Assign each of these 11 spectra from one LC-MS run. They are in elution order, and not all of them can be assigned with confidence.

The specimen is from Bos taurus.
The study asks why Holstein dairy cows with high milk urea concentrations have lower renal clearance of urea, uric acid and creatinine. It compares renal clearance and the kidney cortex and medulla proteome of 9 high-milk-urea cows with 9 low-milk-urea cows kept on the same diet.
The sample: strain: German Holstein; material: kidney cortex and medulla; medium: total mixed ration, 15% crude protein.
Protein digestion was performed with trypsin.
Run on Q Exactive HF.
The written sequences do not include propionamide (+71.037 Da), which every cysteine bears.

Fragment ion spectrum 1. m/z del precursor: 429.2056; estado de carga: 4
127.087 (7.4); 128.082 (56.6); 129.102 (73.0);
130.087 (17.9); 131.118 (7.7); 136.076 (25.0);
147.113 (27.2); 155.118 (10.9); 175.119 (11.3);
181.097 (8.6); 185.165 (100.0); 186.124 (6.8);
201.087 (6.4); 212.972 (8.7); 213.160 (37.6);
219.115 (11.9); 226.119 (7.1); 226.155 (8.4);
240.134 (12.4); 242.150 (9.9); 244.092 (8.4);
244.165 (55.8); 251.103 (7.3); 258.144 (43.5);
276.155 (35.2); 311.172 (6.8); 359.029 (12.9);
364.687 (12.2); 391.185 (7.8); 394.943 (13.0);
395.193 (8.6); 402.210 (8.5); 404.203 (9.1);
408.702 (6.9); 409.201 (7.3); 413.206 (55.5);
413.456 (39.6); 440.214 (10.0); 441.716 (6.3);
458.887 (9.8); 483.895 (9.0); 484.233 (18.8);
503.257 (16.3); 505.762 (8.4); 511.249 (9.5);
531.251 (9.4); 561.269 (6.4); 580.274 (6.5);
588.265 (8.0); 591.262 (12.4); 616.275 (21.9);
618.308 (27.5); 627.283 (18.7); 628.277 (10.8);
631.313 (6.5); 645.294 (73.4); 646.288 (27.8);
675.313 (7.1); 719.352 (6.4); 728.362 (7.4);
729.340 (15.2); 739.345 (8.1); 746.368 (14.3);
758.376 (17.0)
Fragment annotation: 147.113 (y1); 276.155 (y2); 391.185 (y3); 591.262 (y5); 719.352 (y6); 441.716 (y7++); 505.762 (y8++); 404.203 (y10+++); 129.102 (y1-H2O); 130.087 (y1-NH3); 258.144 (y2-H2O); 311.172 (b3-CH4SO); 440.214 (b4-CH4SO); 511.249 (b5-CH4SO); 219.115 (a2); 413.206 (precursor-CH4SO++++); 136.076 (imm(Y)); 413.456 (precursor-CH4SO++++ isotope)
Best hit: M[Oxidation]VQEAEKYKAEDEK
Match probability: 0.99

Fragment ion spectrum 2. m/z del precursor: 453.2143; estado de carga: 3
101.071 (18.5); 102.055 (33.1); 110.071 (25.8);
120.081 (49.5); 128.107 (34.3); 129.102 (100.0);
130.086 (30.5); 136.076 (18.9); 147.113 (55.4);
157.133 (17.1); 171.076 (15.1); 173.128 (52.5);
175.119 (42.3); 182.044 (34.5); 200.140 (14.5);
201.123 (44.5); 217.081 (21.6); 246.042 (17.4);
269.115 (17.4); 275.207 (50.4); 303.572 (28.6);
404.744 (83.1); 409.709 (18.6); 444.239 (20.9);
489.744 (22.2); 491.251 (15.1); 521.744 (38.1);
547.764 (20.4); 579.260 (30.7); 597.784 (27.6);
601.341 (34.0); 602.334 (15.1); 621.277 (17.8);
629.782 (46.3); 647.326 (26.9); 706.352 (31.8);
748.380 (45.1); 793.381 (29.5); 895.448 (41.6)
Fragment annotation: 147.113 (y1); 275.207 (y2); 647.326 (y5); 748.380 (y6); 895.448 (y7); 521.744 (y8++); 579.260 (y9++); 629.782 (y10++); 201.123 (b2); 129.102 (y1-H2O); 130.086 (y1-NH3); 489.744 (y8-CH4SO++); 597.784 (y10-CH4SO++); 621.277 (y10-NH3++); 173.128 (a2); 217.081 (TD internal); 101.071 (imm(Q)); 102.055 (imm(E)); 120.081 (imm(F))
Best hit: VTDM[Oxidation]FTDQEKK
Match probability: 0.99

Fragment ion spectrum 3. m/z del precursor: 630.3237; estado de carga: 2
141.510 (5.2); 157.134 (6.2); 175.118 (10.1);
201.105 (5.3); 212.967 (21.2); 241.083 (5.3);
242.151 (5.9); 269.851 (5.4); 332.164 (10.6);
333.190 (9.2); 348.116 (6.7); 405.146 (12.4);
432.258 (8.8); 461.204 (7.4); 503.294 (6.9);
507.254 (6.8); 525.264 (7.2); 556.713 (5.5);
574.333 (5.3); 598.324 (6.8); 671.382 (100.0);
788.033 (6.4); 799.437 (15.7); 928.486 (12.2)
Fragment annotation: 175.118 (y1); 333.190 (y3); 432.258 (y4); 503.294 (y5); 574.333 (y6); 671.382 (y7); 799.437 (y8); 928.486 (y9); 332.164 (b3); 461.204 (b4); 525.264 (b5-CH4SO); 157.134 (a2); 598.324 (precursor-CH4SO++); 242.151 (AAV internal); 405.146 (M[Oxidation]EQ internal)
Best hit: LAM[Oxidation]EQPAAVASR
Match probability: 0.99

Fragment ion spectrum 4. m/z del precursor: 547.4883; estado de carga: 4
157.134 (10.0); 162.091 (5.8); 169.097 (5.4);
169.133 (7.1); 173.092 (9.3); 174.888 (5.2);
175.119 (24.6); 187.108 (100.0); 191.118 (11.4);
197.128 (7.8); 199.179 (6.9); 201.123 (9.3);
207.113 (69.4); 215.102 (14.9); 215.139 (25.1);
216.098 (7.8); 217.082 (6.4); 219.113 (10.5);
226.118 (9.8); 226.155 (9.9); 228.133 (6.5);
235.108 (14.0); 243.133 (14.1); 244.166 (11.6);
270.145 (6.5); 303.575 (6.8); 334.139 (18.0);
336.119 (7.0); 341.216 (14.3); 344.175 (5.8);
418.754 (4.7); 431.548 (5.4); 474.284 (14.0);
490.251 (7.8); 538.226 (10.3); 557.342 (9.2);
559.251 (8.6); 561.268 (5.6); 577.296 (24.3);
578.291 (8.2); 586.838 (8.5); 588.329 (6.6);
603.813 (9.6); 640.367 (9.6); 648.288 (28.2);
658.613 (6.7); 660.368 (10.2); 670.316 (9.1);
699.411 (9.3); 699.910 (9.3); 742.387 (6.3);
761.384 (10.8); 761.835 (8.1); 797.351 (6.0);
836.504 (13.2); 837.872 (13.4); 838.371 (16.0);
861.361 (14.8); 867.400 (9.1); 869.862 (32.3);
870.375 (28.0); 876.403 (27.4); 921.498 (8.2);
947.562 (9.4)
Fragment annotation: 175.119 (y1); 538.226 (y4); 861.361 (y7); 559.251 (y9++); 761.835 (y12++); 869.862 (y14++); 215.102 (b2); 797.351 (y7-CH4SO); 837.872 (y14-CH4SO++); 187.108 (a2); 838.371 (y14-CH4SO++ isotope)
Best hit: DVSFSEEEFQKHEGM[Oxidation]SER
Match probability: 0.90

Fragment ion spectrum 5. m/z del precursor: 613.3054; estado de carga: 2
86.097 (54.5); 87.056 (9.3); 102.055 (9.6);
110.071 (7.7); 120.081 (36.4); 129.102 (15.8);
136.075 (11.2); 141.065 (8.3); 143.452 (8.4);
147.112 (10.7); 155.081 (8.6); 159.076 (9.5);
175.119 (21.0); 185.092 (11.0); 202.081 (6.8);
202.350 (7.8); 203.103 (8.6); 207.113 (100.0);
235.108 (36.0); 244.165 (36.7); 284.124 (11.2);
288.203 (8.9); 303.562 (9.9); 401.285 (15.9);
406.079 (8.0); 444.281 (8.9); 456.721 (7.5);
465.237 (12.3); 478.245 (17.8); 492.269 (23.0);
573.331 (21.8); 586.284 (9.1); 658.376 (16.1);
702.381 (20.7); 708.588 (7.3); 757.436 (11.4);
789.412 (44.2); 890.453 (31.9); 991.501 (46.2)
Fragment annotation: 175.119 (y1); 288.203 (y2); 401.285 (y3); 573.331 (y5); 702.381 (y6); 789.412 (y7); 890.453 (y8); 991.501 (y9); 235.108 (b2); 207.113 (a2); 185.092 (TT-H2O internal); 203.103 (TT internal); 86.097 (imm(L/I)); 102.055 (imm(E)); 120.081 (imm(F))
Best hit: SFTTSEGDLLR
Match probability: 0.99

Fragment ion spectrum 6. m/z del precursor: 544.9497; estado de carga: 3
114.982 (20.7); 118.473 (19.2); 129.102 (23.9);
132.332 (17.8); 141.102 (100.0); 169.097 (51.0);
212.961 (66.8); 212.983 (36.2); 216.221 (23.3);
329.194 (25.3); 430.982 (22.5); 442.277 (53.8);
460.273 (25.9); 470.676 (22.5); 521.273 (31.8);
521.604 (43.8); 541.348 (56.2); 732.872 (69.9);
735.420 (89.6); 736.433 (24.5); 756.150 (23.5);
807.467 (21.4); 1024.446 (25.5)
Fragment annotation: 329.194 (y3); 442.277 (y4); 541.348 (y5); 735.420 (y7); 460.273 (y9++); 732.872 (y14++); 521.273 (y15+++); 169.097 (b2); 141.102 (a2); 521.604 (y15+++ isotope)
Best hit: APAETEDALGHVLGPR
Match probability: 0.90

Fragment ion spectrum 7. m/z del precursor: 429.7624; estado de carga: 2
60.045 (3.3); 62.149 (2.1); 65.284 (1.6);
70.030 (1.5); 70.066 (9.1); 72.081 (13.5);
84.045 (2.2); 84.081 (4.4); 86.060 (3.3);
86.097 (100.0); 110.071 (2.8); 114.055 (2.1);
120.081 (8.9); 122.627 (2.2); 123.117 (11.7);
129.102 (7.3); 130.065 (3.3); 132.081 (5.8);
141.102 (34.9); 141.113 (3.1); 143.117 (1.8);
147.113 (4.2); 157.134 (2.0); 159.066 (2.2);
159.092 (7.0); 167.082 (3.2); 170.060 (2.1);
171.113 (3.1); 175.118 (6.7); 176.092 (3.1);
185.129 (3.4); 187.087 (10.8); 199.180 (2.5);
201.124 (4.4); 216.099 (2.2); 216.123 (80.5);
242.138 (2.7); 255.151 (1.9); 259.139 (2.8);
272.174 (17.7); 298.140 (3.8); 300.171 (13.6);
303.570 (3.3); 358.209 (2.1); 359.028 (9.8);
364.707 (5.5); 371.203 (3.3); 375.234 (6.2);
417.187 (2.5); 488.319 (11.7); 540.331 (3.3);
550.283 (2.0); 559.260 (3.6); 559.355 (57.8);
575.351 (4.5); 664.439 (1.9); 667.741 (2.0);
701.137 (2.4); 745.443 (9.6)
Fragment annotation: 175.118 (y1); 375.234 (y3); 488.319 (y4); 559.355 (y5); 745.443 (y6); 300.171 (b2); 371.203 (b3); 259.139 (y2-NH3); 358.209 (y3-NH3); 364.707 (y6-NH3++); 272.174 (a2); 157.134 (AL-CO internal); 185.129 (AL internal); 201.124 (VT internal); 72.081 (imm(V)); 86.097 (imm(L/I)); 159.092 (imm(W))
Best hit: LWALVTR
Match probability: 0.99

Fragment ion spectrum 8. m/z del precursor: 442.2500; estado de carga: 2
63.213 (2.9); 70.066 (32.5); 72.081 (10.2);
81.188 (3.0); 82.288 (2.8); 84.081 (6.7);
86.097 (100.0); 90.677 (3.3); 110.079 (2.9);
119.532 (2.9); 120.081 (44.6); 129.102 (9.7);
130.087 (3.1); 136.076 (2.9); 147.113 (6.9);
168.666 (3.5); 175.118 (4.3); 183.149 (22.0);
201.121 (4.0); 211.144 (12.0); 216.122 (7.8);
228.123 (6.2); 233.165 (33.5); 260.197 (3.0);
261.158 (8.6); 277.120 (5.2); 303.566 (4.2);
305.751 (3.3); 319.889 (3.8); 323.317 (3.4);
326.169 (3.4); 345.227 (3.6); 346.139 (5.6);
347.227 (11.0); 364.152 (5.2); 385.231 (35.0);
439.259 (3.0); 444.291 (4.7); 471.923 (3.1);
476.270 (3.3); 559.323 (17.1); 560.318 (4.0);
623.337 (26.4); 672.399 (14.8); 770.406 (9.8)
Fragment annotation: 147.113 (y1); 260.197 (y2); 347.227 (y3); 476.270 (y4); 623.337 (y5); 770.406 (y6); 261.158 (b2); 129.102 (y1-H2O); 130.087 (y1-NH3); 233.165 (a2); 201.121 (SL internal); 277.120 (FE internal); 346.139 (FES-H2O internal); 364.152 (FES internal); 84.081 (imm(K-NH3)); 86.097 (imm(L/I)); 120.081 (imm(F))
Best hit: LFFESLK
Match probability: 0.99

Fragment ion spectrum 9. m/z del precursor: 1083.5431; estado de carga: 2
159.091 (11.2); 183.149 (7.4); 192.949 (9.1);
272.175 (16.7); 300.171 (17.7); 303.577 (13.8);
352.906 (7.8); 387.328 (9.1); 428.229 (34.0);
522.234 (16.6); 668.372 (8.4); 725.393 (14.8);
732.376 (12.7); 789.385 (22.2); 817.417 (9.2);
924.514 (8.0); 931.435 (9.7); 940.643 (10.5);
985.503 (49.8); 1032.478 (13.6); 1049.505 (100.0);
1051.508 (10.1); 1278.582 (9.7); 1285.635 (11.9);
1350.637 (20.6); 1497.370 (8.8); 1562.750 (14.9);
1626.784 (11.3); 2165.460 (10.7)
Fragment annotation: 522.234 (y4); 732.376 (y6); 789.385 (y7); 1049.505 (y9); 300.171 (b2); 428.229 (b3); 817.417 (b6); 668.372 (y6-CH4SO); 725.393 (y7-CH4SO); 985.503 (y9-CH4SO); 1032.478 (y9-NH3); 272.175 (a2); 159.091 (imm(W))
Best hit: WLQLFEGSGVPYGPINNM[Oxidation]K
Match probability: 0.90

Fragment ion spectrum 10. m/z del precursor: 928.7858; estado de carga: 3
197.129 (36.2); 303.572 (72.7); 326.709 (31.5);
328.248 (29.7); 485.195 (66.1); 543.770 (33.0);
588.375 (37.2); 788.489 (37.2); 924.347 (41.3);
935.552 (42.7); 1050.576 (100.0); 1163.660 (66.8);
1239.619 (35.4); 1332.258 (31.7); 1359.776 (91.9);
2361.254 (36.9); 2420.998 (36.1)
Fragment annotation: 588.375 (y6); 788.489 (y8); 935.552 (y9); 1050.576 (y10); 1163.660 (y11); 1359.776 (y13); 485.195 (b5-H2O); 197.129 (PV internal)
Best hit: QDSTAPSSTSSSSSDPVLDFSISLAVAK
Match probability: 0.60

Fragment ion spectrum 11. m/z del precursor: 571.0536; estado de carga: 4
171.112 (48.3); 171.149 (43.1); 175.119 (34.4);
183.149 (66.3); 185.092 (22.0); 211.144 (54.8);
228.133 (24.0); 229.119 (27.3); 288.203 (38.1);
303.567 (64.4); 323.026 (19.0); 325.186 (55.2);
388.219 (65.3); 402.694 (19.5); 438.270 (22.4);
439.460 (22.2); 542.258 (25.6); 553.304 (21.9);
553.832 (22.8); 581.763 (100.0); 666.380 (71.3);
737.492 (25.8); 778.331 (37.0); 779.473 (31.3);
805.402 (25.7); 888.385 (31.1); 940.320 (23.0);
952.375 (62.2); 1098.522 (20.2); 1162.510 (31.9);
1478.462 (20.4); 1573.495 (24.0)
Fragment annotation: 388.219 (y4); 778.331 (y7); 952.375 (y8); 1162.510 (y10); 581.763 (y10++); 229.119 (b2); 666.380 (b6); 779.473 (b7); 888.385 (y8-CH4SO); 1098.522 (y10-CH4SO); 325.186 (PIN internal); 438.270 (LPIN internal)
Best hit: LDLPINIVGLAPLCENM[Oxidation]PSGK
Match probability: 0.90